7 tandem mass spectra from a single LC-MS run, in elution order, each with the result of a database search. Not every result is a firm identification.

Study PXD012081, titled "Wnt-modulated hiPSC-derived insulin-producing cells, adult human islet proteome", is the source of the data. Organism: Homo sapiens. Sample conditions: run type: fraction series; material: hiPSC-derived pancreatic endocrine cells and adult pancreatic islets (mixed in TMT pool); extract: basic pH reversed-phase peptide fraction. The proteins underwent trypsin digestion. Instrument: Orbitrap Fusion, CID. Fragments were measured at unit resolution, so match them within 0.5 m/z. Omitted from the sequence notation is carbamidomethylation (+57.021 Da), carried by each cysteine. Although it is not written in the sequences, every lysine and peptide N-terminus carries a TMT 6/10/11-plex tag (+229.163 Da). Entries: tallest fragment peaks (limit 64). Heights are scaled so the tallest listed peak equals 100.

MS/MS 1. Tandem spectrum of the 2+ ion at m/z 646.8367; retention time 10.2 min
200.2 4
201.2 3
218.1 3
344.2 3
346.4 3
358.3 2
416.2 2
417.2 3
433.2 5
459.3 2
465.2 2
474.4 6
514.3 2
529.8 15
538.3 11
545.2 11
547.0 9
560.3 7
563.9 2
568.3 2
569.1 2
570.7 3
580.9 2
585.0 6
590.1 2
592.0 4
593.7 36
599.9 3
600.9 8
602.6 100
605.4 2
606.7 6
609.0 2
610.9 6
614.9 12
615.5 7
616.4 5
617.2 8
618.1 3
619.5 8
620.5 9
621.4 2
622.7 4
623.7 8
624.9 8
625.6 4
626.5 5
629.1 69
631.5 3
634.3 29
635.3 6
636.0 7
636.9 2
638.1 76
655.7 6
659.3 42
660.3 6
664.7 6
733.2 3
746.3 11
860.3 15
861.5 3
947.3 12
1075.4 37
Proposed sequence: QTTVSNSQQA
Confidence in the match: 0.99
Alternative assignments: none in contention
Monoisotopic mass: 1291.6571 Da
Error: +1.4 ppm
Matched intensity: 40%
Fragment annotation:
200.2 4 unknown
201.2 3 unknown
218.1 3 y2+
344.2 3 unknown
346.4 3 unknown
358.3 2 b1+
416.2 2 unknown
417.2 3 unknown
433.2 5 y4+
459.3 2 b2+
465.2 2 unknown
474.4 6 unknown
514.3 2 unknown
529.8 15 unknown
538.3 11 unknown
545.2 11 unknown
547.0 9 y5+
560.3 7 b3+
563.9 2 unknown
568.3 2 unknown
569.1 2 unknown
570.7 3 unknown
580.9 2 unknown
585.0 6 unknown
590.1 2 unknown
592.0 4 unknown
593.7 36 unknown
599.9 3 unknown
600.9 8 unknown
602.6 100 unknown
605.4 2 unknown
606.7 6 unknown
609.0 2 unknown
610.9 6 unknown
614.9 12 unknown
615.5 7 unknown
616.4 5 unknown
617.2 8 y6-NH3+
618.1 3 y6-NH3+ isotope
619.5 8 unknown
620.5 9 unknown
621.4 2 unknown
622.7 4 unknown
623.7 8 unknown
624.9 8 unknown
625.6 4 unknown
626.5 5 unknown
629.1 69 unknown
631.5 3 unknown
634.3 29 y6+
635.3 6 y6+ isotope
636.0 7 unknown
636.9 2 unknown
638.1 76 prec-H2O++
655.7 6 unknown
659.3 42 b4+
660.3 6 b4+ isotope
664.7 6 unknown
733.2 3 y7+
746.3 11 b5+
860.3 15 b6+
861.5 3 b6+ isotope
947.3 12 b7+
1075.4 37 b8+

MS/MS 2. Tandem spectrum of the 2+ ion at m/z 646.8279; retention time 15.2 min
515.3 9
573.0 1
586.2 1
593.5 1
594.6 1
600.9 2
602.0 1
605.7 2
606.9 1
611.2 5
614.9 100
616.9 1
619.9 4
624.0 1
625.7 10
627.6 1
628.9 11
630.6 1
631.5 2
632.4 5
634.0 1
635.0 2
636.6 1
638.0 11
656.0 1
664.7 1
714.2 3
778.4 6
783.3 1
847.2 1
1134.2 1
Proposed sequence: GIDAM(ox)NPSSR
Confidence in the match: 0.45
Alternative assignments: none in contention
Fragment annotation:
515.3 9 b3+
573.0 1 unknown
586.2 1 unknown
593.5 1 unknown
594.6 1 unknown
600.9 2 unknown
602.0 1 unknown
605.7 2 unknown
606.9 1 unknown
611.2 5 unknown
614.9 100 unknown
616.9 1 unknown
619.9 4 unknown
624.0 1 unknown
625.7 10 unknown
627.6 1 unknown
628.9 11 unknown
630.6 1 unknown
631.5 2 unknown
632.4 5 unknown
634.0 1 unknown
635.0 2 unknown
636.6 1 unknown
638.0 11 prec-H2O++
656.0 1 unknown
664.7 1 unknown
714.2 3 unknown
778.4 6 y7+
783.3 1 unknown
847.2 1 unknown
1134.2 1 unknown

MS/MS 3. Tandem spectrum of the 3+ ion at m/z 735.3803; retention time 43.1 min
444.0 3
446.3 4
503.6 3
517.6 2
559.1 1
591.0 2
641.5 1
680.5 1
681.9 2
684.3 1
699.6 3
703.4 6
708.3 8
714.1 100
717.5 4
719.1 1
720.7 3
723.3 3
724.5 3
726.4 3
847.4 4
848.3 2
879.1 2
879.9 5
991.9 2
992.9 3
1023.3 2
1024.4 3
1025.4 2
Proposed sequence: IKGEFM(ox)TCSNDATVR via the M+1 peak
Confidence in the match: 0.60
Alternative assignments: none in contention
Fragment annotation:
444.0 3 unknown
446.3 4 y4+
503.6 3 unknown
517.6 2 unknown
559.1 1 unknown
591.0 2 unknown
641.5 1 unknown
680.5 1 unknown
681.9 2 unknown
684.3 1 unknown
699.6 3 unknown
703.4 6 unknown
708.3 8 unknown
714.1 100 unknown
717.5 4 unknown
719.1 1 unknown
720.7 3 unknown
723.3 3 unknown
724.5 3 unknown
726.4 3 unknown
847.4 4 unknown
848.3 2 unknown
879.1 2 unknown
879.9 5 unknown
991.9 2 unknown
992.9 3 unknown
1023.3 2 y9+
1024.4 3 unknown
1025.4 2 unknown

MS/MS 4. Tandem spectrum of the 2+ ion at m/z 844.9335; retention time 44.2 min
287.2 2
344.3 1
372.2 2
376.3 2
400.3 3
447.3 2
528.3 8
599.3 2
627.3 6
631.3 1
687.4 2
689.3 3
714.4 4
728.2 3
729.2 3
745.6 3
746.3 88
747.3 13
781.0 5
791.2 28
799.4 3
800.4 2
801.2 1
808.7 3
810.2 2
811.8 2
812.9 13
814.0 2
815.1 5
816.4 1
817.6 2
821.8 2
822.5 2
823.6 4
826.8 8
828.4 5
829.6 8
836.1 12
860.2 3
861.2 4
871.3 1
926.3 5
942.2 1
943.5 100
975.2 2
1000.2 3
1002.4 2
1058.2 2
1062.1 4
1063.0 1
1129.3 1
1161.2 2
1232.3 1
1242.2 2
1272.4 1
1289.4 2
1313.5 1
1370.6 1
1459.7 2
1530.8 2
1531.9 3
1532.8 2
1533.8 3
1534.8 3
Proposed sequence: GIQVSNN(deam)GPCLGSR
Confidence in the match: 0.99
Alternative assignments: none in contention
Monoisotopic mass: 1687.8515 Da
Error: +0.6 ppm
Matched intensity: 63%
Fragment annotation:
287.2 2 unknown
344.3 1 unknown
372.2 2 unknown
376.3 2 unknown
400.3 3 b2+
447.3 2 unknown
528.3 8 b3+
599.3 2 unknown
627.3 6 b4+
631.3 1 unknown
687.4 2 unknown
689.3 3 y6+
714.4 4 b5+
728.2 3 y7-H2O+
729.2 3 y7-NH3+
745.6 3 unknown
746.3 88 y7+
747.3 13 y7+ isotope
781.0 5 unknown
791.2 28 unknown
799.4 3 unknown
800.4 2 unknown
801.2 1 unknown
808.7 3 unknown
810.2 2 unknown
811.8 2 unknown
812.9 13 unknown
814.0 2 unknown
815.1 5 unknown
816.4 1 unknown
817.6 2 unknown
821.8 2 unknown
822.5 2 unknown
823.6 4 unknown
826.8 8 unknown
828.4 5 b6+
829.6 8 unknown
836.1 12 prec-H2O++
860.2 3 unknown
861.2 4 y8+
871.3 1 unknown
926.3 5 b7-NH3+
942.2 1 unknown
943.5 100 b7+
975.2 2 unknown
1000.2 3 unknown
1002.4 2 unknown
1058.2 2 unknown
1062.1 4 unknown
1063.0 1 unknown
1129.3 1 unknown
1161.2 2 unknown
1232.3 1 unknown
1242.2 2 unknown
1272.4 1 unknown
1289.4 2 unknown
1313.5 1 unknown
1370.6 1 b11+
1459.7 2 unknown
1530.8 2 unknown
1531.9 3 unknown
1532.8 2 unknown
1533.8 3 unknown
1534.8 3 unknown

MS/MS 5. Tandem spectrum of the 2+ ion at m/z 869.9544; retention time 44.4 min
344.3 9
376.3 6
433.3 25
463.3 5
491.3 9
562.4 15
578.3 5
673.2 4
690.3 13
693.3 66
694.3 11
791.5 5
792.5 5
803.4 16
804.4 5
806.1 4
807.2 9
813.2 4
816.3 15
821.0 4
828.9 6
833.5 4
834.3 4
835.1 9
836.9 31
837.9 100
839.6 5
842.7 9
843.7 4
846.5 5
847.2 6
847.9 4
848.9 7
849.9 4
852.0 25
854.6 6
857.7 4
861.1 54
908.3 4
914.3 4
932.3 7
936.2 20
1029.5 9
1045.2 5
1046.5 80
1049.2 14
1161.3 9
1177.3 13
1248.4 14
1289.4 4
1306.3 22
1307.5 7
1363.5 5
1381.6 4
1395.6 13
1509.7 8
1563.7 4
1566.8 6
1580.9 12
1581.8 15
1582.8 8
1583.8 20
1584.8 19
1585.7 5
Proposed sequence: NFSDNQ(deam)LQEGK
Confidence in the match: 0.95
Alternative assignments: NFSDN(deam)QLQEGK (0.05)
The site of the modification is ambiguous.
Monoisotopic mass: 1737.8939 Da
Error: +0.2 ppm
Matched intensity: 56%
Fragment annotation, assuming the first:
344.3 9 b1+
376.3 6 y1+
433.3 25 y2+
463.3 5 a2+
491.3 9 b2+
562.4 15 y3+
578.3 5 b3+
673.2 4 y4-NH3+
690.3 13 y4+
693.3 66 b4+
694.3 11 b4+ isotope
791.5 5 unknown
792.5 5 unknown
803.4 16 y5+
804.4 5 y5+ isotope
806.1 4 unknown
807.2 9 b5+
813.2 4 unknown
816.3 15 unknown
821.0 4 unknown
828.9 6 unknown
833.5 4 unknown
834.3 4 unknown
835.1 9 unknown
836.9 31 unknown
837.9 100 unknown
839.6 5 unknown
842.7 9 unknown
843.7 4 unknown
846.5 5 unknown
847.2 6 unknown
847.9 4 unknown
848.9 7 unknown
849.9 4 unknown
852.0 25 unknown
854.6 6 unknown
857.7 4 unknown
861.1 54 prec-H2O++
908.3 4 a6+
914.3 4 y6-H2O+
932.3 7 y6+
936.2 20 b6+
1029.5 9 y7-NH3+
1045.2 5 unknown
1046.5 80 y7+
1049.2 14 b7+
1161.3 9 y8+
1177.3 13 b8+
1248.4 14 y9+
1289.4 4 b9-NH3+
1306.3 22 b9+
1307.5 7 b9+ isotope
1363.5 5 b10+
1381.6 4 unknown
1395.6 13 y10+
1509.7 8 unknown
1563.7 4 unknown
1566.8 6 unknown
1580.9 12 unknown
1581.8 15 unknown
1582.8 8 unknown
1583.8 20 unknown
1584.8 19 unknown
1585.7 5 unknown

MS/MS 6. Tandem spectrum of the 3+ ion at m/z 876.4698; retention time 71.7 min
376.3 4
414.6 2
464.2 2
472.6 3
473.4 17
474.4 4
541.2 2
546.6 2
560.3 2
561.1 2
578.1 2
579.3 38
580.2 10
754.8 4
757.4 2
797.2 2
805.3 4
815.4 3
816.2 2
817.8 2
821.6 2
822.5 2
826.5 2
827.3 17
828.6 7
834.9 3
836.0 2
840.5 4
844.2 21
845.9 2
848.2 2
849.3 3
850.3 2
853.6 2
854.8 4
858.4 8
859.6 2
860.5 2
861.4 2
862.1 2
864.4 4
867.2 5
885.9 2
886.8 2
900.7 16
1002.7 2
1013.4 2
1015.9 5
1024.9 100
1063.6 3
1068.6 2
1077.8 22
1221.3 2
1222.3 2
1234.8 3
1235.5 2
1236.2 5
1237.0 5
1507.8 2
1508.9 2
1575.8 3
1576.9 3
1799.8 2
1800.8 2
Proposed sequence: SFDPSAREPPGSTAGLPQEPK via the M+1 peak
Confidence in the match: 0.99
Alternative assignments: none in contention
Monoisotopic mass: 2625.3804 Da
Matched intensity: 68%
Fragment annotation:
376.3 4 y1+
414.6 2 unknown
464.2 2 b2+
472.6 3 unknown
473.4 17 y2+
474.4 4 y2+ isotope
541.2 2 unknown
546.6 2 unknown
560.3 2 unknown
561.1 2 unknown
578.1 2 unknown
579.3 38 b3+
580.2 10 b3+ isotope
754.8 4 y13++
757.4 2 unknown
797.2 2 unknown
805.3 4 unknown
815.4 3 b14++
816.2 2 unknown
817.8 2 unknown
821.6 2 unknown
822.5 2 unknown
826.5 2 unknown
827.3 17 y5+
828.6 7 unknown
834.9 3 b15-H2O++
836.0 2 unknown
840.5 4 unknown
844.2 21 b15++
845.9 2 unknown
848.2 2 unknown
849.3 3 unknown
850.3 2 unknown
853.6 2 unknown
854.8 4 unknown
858.4 8 unknown
859.6 2 unknown
860.5 2 unknown
861.4 2 unknown
862.1 2 unknown
864.4 4 unknown
867.2 5 unknown
885.9 2 unknown
886.8 2 unknown
900.7 16 b16++
1002.7 2 unknown
1013.4 2 b18++
1015.9 5 unknown
1024.9 100 y18++
1063.6 3 unknown
1068.6 2 unknown
1077.8 22 b19++
1221.3 2 unknown
1222.3 2 unknown
1234.8 3 unknown
1235.5 2 unknown
1236.2 5 unknown
1237.0 5 unknown
1507.8 2 y13+
1508.9 2 y13+ isotope
1575.8 3 unknown
1576.9 3 unknown
1799.8 2 unknown
1800.8 2 unknown

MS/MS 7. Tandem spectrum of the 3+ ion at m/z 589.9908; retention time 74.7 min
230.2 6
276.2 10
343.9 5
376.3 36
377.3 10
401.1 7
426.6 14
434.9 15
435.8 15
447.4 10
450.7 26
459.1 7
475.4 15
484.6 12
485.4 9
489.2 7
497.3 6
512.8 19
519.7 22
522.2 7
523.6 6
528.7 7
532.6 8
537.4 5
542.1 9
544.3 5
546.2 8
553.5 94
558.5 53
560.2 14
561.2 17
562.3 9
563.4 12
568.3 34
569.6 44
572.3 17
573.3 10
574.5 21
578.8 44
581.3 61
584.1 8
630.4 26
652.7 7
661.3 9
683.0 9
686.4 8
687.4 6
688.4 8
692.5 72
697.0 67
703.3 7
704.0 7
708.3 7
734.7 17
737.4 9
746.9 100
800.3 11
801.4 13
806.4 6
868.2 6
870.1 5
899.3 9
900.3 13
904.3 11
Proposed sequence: TELLN(deam)VCM(ox)NAK
Confidence in the match: 0.60
Alternative assignments: TELLNVCM(ox)NAK via the M+1 peak (0.25)
The 1 Da shift has two readings: isotope or deamidation.
Fragment annotation, assuming the first:
230.2 6 unknown
276.2 10 unknown
343.9 5 unknown
376.3 36 y1+
377.3 10 y1+ isotope
401.1 7 b5++
426.6 14 unknown
434.9 15 y5++
435.8 15 unknown
447.4 10 y2+
450.7 26 b6++
459.1 7 unknown
475.4 15 unknown
484.6 12 y6++
485.4 9 unknown
489.2 7 unknown
497.3 6 unknown
512.8 19 unknown
519.7 22 unknown
522.2 7 unknown
523.6 6 unknown
528.7 7 unknown
532.6 8 unknown
537.4 5 unknown
542.1 9 y7++
544.3 5 y3-NH3+
546.2 8 unknown
553.5 94 unknown
558.5 53 unknown
560.2 14 unknown
561.2 17 y3+
562.3 9 unknown
563.4 12 unknown
568.3 34 unknown
569.6 44 unknown
572.3 17 unknown
573.3 10 unknown
574.5 21 unknown
578.8 44 unknown
581.3 61 unknown
584.1 8 prec-H2O+++
630.4 26 unknown
652.7 7 unknown
661.3 9 b9++
683.0 9 unknown
686.4 8 b4+
687.4 6 unknown
688.4 8 unknown
692.5 72 unknown
697.0 67 b10++
703.3 7 unknown
704.0 7 unknown
708.3 7 y4+
734.7 17 unknown
737.4 9 unknown
746.9 100 unknown
800.3 11 unknown
801.4 13 b5+
806.4 6 unknown
868.2 6 y5+
870.1 5 unknown
899.3 9 unknown
900.3 13 b6+
904.3 11 unknown